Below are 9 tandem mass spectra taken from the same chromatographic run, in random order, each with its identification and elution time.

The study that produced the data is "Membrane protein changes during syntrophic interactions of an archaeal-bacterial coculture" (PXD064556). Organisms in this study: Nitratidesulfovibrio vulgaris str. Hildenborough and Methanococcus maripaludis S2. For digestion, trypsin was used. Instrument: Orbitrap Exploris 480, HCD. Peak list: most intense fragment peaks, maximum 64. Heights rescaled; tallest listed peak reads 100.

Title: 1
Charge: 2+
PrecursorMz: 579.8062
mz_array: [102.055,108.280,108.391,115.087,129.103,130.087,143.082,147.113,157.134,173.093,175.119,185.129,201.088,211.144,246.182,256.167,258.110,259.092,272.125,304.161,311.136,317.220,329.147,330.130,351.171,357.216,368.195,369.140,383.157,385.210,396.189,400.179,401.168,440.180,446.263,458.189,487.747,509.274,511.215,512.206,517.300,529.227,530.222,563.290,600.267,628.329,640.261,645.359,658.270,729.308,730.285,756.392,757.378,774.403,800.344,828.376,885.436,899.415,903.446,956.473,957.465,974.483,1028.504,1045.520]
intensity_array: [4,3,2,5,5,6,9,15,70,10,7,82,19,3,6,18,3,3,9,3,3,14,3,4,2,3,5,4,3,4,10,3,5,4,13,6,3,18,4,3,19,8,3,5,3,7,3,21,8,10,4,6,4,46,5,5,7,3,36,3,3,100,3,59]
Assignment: IAAEEQAEAVK - 0.99
Interpreted peaks:
| m/z | ion |
|---|---|
| 974.483 | y9 |
| 185.129 | b2 |
| 157.134 | a2 |
| 1045.520 | y10 |
| 774.403 | y7 |
| 903.446 | y8 |
| 645.359 | y6 |
| 517.300 | y5 |
| 201.088 | int(AE) |
| 256.167 | b3 |
| 147.113 | y1 |
| 317.220 | y3 |
| 446.263 | y4 |
| 173.093 | int(AE-CO) |
| 272.125 | int(AAE) |
| 143.082 | int(AA) |
| 885.436 | y8-H2O |
| 628.329 | y6-NH3 |
| 756.392 | y7-H2O |
| 246.182 | y2 |
| 458.189 | int(AEEQ) |
| 130.087 | y1-NH3 |
| 129.103 | y1-H2O |
| 115.087 | int(AA-CO) |
| 401.168 | int(AAEE) |
| 757.378 | y7-NH3 |
| 385.210 | b4 |
| 330.130 | int(AEE) |
| 102.055 | immonium E |
| 957.465 | y9-NH3 |
| 487.747 | y9++ |
| 329.147 | int(EQA) |
| 956.473 | y9-H2O |
| 259.092 | int(EE) |
| 311.136 | int(EQA-H2O) |
| 357.216 | a4 |
| 258.110 | int(EQ) |
Eluted at 11.8 min

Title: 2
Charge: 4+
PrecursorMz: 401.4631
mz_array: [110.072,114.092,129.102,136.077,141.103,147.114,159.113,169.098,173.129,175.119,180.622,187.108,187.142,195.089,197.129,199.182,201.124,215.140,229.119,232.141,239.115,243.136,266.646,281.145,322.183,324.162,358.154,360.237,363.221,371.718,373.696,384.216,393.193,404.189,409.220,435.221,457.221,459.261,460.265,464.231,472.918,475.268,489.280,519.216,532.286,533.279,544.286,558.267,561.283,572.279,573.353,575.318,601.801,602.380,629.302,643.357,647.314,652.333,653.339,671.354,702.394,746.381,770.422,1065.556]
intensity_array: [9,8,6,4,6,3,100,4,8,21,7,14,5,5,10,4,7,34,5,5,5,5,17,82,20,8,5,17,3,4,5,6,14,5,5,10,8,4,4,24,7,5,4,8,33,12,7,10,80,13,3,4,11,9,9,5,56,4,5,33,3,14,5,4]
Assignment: SVLTHGYVVDGDGRK - 0.99
Interpreted peaks:
| m/z | ion |
|---|---|
| 159.113 | a2 |
| 647.314 | y6 |
| 215.140 | int(LT) |
| 532.286 | y5 |
| 266.646 | y5++ |
| 360.237 | y3 |
| 187.108 | b2 |
| 746.381 | y7 |
| 533.279 | y10++ |
| 601.801 | y11++ |
| 435.221 | y12+++ |
| 197.129 | int(LT-H2O) |
| 110.072 | immonium H |
| 629.302 | y6-H2O |
| 324.162 | y6++ |
| 457.221 | int(HGYV) |
| 180.622 | y3++ |
| 472.918 | y13+++ |
| 129.102 | y1-H2O |
| 373.696 | y7++ |
| 195.089 | int(HG) |
| 475.268 | y4 |
| 358.154 | int(HGY) |
| 239.115 | int(TH) |
| 409.220 | int(LTHG) |
| 652.333 | y12++ |
| 169.098 | b2-H2O |
| 136.077 | immonium Y |
| 147.114 | y1 |
Eluted at 13.9 min

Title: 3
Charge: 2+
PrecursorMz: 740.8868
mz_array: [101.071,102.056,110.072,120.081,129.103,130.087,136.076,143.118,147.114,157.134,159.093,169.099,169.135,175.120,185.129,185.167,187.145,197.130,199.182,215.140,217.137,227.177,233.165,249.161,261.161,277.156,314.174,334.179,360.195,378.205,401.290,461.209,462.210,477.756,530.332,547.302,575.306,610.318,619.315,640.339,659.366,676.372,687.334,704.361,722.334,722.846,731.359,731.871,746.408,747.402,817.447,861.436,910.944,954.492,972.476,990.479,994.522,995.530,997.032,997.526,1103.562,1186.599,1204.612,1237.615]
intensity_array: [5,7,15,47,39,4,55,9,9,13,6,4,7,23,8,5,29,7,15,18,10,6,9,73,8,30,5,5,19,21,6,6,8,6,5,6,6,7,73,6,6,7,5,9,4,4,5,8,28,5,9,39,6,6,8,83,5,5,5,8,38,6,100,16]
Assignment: YITIEDSEEILR - 0.99
Interpreted peaks:
| m/z | ion |
|---|---|
| 1204.612 | y10 |
| 990.479 | y8 |
| 249.161 | a2 |
| 136.076 | immonium Y |
| 861.436 | y7 |
| 1103.562 | y9 |
| 277.156 | b2 |
| 187.145 | int(IT-CO) |
| 746.408 | y6 |
| 175.120 | y1 |
| 378.205 | b3 |
| 360.195 | b3-H2O |
| 215.140 | int(IT) |
| 199.182 | int(IL-CO) |
| 972.476 | y8-H2O |
| 102.056 | immonium E |
| 197.130 | int(IT-H2O) |
| 1186.599 | y10-H2O |
| 401.290 | y3 |
| 227.177 | int(IL) |
| 530.332 | y4 |
Eluted at 32.5 min

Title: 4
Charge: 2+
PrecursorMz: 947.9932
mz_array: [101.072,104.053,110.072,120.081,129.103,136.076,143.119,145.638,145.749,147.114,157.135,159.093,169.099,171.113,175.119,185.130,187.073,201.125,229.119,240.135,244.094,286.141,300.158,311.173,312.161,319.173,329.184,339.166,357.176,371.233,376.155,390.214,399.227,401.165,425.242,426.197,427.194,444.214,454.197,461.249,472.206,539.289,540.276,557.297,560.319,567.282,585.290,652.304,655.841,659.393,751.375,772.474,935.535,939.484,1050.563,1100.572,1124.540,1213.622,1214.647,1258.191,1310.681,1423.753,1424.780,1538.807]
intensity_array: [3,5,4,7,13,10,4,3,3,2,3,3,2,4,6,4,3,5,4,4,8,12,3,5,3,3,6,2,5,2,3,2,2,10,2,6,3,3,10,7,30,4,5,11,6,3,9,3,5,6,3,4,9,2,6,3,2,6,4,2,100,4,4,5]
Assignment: ADGLDIPYDYLVVAAGSR - 0.90
Interpreted peaks:
| m/z | ion |
|---|---|
| 1310.681 | y12 |
| 472.206 | b5 |
| 286.141 | int(DGL) |
| 557.297 | a6 |
| 136.076 | immonium Y |
| 454.197 | b5-H2O |
| 401.165 | int(DGLD) |
| 935.535 | y9 |
| 585.290 | b6 |
| 244.094 | b3 |
| 461.249 | y5 |
| 560.319 | y6 |
| 1213.622 | y11 |
| 329.184 | a4 |
| 175.119 | y1 |
| 1050.563 | y10 |
| 659.393 | y7 |
| 357.176 | b4 |
| 201.125 | int(LD-CO) |
| 1538.807 | y14 |
| 655.841 | y12++ |
| 1423.753 | y13 |
| 171.113 | int(GL) |
| 229.119 | int(LD) |
| 772.474 | y8 |
| 143.119 | int(GL-CO) |
| 652.304 | int(PYDYL) |
| 187.073 | b2 |
| 567.282 | b6-H2O |
| 376.155 | int(PYD) |
| 751.375 | int(PYDYLV) |
| 319.173 | y3 |
| 444.214 | a5 |
| 390.214 | y4 |
| 399.227 | int(GLDI) |
| 339.166 | b4-H2O |
Eluted at 44.5 min

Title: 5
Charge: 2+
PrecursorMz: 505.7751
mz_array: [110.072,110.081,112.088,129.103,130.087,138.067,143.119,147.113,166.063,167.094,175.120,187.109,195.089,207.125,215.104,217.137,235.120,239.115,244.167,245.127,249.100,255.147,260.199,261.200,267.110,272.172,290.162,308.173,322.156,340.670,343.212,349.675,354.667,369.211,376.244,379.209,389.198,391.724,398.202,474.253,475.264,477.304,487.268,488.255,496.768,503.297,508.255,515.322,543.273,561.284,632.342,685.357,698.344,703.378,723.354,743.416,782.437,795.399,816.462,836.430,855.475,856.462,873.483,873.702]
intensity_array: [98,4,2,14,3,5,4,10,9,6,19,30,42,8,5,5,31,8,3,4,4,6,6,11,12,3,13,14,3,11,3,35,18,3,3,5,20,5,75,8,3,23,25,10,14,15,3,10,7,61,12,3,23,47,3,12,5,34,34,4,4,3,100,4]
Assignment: HGIAEGTGLR - 0.99
Interpreted peaks:
| m/z | ion |
|---|---|
| 873.483 | y9 |
| 110.072 | immonium H |
| 703.378 | y7 |
| 195.089 | b2 |
| 816.462 | y8 |
| 175.120 | y1 |
| 503.297 | y5 |
| 496.768 | precursor-H2O++ |
| 308.173 | b3 |
| 290.162 | b3-H2O |
| 632.342 | y6 |
| 167.094 | a2 |
| 379.209 | b4 |
| 836.430 | b9 |
| 855.475 | y9-H2O |
| 856.462 | y9-NH3 |
| 508.255 | b5 |
| 112.088 | immonium R-NH3 |
Probably mixed in: DVPHSMAPR [z=2] - b2 215.104, y2 272.172, y3 343.212, y4 474.253, y5 561.284, y6 698.344, y7 795.399
Eluted at 10.7 min

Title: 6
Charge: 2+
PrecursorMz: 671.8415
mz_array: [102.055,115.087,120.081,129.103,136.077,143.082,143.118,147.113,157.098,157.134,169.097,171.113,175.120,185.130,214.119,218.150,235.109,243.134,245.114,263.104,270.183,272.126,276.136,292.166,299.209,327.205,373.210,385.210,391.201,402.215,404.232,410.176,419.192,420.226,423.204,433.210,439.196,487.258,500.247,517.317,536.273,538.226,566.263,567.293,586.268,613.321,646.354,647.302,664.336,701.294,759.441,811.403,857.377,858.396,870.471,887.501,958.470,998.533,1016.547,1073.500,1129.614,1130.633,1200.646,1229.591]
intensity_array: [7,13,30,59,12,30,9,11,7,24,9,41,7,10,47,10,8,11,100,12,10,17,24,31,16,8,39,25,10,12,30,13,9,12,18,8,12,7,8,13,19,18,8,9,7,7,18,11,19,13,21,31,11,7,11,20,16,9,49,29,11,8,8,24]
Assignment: IGVDFFQYKPE - 0.99
Interpreted peaks:
| m/z | ion |
|---|---|
| 245.114 | y2 |
| 171.113 | b2 |
| 373.210 | y3 |
| 811.403 | y6 |
| 120.081 | immonium F |
| 1073.500 | y8 |
| 385.210 | b4 |
| 1229.591 | y10 |
| 536.273 | y4 |
| 664.336 | y5 |
| 423.204 | int(FFQ) |
| 272.126 | int(GVD) |
| 958.470 | y7 |
| 410.176 | int(DFF) |
| 420.226 | int(QYK) |
| 136.077 | immonium Y |
| 647.302 | y5-NH3 |
| 270.183 | b3 |
| 143.118 | a2 |
| 419.192 | int(GVDF) |
| 567.293 | int(FQYK) |
| 102.055 | immonium E |
| 586.268 | int(FFQY) |
Eluted at 36.1 min

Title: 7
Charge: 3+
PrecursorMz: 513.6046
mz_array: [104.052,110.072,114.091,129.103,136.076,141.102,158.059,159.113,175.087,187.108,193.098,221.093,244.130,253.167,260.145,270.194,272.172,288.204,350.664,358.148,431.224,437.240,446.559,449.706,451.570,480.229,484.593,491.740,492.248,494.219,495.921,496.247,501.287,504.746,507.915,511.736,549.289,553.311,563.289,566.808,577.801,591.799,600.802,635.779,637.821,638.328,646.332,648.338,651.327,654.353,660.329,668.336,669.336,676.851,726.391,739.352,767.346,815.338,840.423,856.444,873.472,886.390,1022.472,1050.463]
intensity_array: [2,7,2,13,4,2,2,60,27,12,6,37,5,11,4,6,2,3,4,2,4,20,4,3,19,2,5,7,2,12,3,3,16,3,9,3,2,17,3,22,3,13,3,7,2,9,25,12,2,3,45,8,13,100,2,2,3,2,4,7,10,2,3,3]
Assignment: SVGYMKPYGQRPR - 0.99
Interpreted peaks:
| m/z | ion |
|---|---|
| 676.851 | y11++ |
| 159.113 | a2 |
| 221.093 | int(GY) |
| 566.808 | y9++ |
| 437.240 | y7++ |
| 451.570 | y11+++ |
| 501.287 | y8++ |
| 187.108 | b2 |
| 648.338 | y10++ |
| 873.472 | y7 |
| 668.336 | y11-NH3++ |
| 856.444 | y7-NH3 |
| 193.098 | int(GY-CO) |
| 484.593 | y12+++ |
| 244.130 | b3 |
| 136.076 | immonium Y |
| 260.145 | int(MK) |
| 272.172 | y2 |
| 104.052 | immonium M |
| 480.229 | int(GYMK) |
| 726.391 | y12++ |
Eluted at 11.6 min

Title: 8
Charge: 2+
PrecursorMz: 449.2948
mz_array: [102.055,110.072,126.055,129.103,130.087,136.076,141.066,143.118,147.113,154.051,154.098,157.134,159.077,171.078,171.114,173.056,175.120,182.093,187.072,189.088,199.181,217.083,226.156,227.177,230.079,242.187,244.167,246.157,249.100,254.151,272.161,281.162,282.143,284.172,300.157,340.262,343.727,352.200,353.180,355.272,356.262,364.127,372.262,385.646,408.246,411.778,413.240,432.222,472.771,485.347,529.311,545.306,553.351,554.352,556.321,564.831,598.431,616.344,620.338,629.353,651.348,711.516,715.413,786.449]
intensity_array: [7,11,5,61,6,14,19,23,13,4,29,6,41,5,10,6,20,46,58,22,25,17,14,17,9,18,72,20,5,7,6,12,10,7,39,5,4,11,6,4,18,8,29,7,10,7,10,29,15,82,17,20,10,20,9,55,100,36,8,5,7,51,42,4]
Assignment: GEIILKPK - 0.99
Interpreted peaks:
| m/z | ion |
|---|---|
| 598.431 | y5 |
| 485.347 | y4 |
| 244.167 | y2 |
| 129.103 | y1-H2O |
| 187.072 | b2 |
| 711.516 | y6 |
| 159.077 | a2 |
| 300.157 | b3 |
| 372.262 | y3 |
| 199.181 | int(II-CO) |
| 356.262 | y6++ |
| 242.187 | int(LK) |
| 227.177 | int(II) |
| 226.156 | y2-H2O |
| 147.113 | y1 |
| 282.143 | b3-H2O |
| 413.240 | b4 |
| 102.055 | immonium E |
| 411.778 | y7-H2O++ |
| 272.161 | a3 |
| 130.087 | y1-NH3 |
| 340.262 | int(IIL) |
| 355.272 | int(ILK) |
Eluted at 12.3 min

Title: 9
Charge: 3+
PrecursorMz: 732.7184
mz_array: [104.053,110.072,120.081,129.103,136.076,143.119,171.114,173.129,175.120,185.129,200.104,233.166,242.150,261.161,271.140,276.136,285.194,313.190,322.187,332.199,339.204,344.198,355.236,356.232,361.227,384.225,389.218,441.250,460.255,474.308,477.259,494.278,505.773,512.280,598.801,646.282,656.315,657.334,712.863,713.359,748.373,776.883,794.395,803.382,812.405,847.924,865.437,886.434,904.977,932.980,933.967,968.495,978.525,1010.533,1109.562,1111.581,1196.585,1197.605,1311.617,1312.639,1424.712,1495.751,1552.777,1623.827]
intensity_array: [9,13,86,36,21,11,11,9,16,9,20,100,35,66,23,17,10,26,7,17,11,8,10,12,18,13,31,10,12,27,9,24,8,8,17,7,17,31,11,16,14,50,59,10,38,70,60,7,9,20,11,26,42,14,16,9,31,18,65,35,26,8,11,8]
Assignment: LFAGIAAGAIDSMLAHYTAFR - 0.99
Interpreted peaks:
| m/z | ion |
|---|---|
| 233.166 | a2 |
| 120.081 | immonium F |
| 847.924 | y16++ |
| 261.161 | b2 |
| 1311.617 | y11 |
| 865.437 | y7 |
| 794.395 | y6 |
| 776.883 | y14++ |
| 978.525 | y8 |
| 812.405 | y15++ |
| 242.150 | int(AGI) |
| 1196.585 | y10 |
| 657.334 | y5 |
| 389.218 | b4 |
| 1424.712 | y12 |
| 968.495 | y19++ |
| 313.190 | int(AGIA) |
| 494.278 | y4 |
| 271.140 | int(AAGA) |
| 136.076 | immonium Y |
| 200.104 | int(AAG) |
| 932.980 | y18++ |
| 361.227 | a4 |
| 332.199 | b3 |
| 598.801 | y10++ |
| 656.315 | y11++ |
| 276.136 | int(FAG) |
| 1109.562 | y9 |
| 175.120 | y1 |
| 713.359 | y12++ isotope |
| 748.373 | y13++ |
| 110.072 | immonium H |
| 143.119 | int(GI-CO) |
| 1552.777 | y14 |
| 712.863 | y12++ |
| 171.114 | int(GI) |
| 803.382 | y15-H2O++ |
| 104.053 | immonium M |
| 185.129 | int(IA) |
| 1623.827 | y15 |
| 1495.751 | y13 |
| 322.187 | y2 |
Eluted at 52.8 min